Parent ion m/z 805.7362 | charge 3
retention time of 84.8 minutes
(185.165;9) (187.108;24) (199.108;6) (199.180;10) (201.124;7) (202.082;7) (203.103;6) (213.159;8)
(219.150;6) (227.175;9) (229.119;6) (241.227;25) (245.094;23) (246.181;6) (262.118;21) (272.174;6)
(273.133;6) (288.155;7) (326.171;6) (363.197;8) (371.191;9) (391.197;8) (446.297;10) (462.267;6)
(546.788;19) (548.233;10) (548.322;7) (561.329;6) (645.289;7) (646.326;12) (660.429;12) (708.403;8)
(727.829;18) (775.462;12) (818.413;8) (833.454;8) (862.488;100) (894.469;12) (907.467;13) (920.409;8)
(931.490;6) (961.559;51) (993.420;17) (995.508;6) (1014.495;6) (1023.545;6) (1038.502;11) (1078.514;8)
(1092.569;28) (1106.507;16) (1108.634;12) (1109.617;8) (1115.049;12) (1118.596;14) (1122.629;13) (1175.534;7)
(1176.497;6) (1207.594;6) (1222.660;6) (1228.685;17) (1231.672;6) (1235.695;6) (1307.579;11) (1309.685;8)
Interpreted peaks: -
Peptide: unidentified
Precursor neutral mass: 2414.187 Da

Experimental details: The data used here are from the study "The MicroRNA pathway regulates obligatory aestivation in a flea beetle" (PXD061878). Source species: Psylliodes chrysocephalus. Conditions of this sample: material: whole body, adult females (pool of 4). Proteins were proteolysed with trypsin. Recorded with HCD fragmentation (instrument: Q Exactive).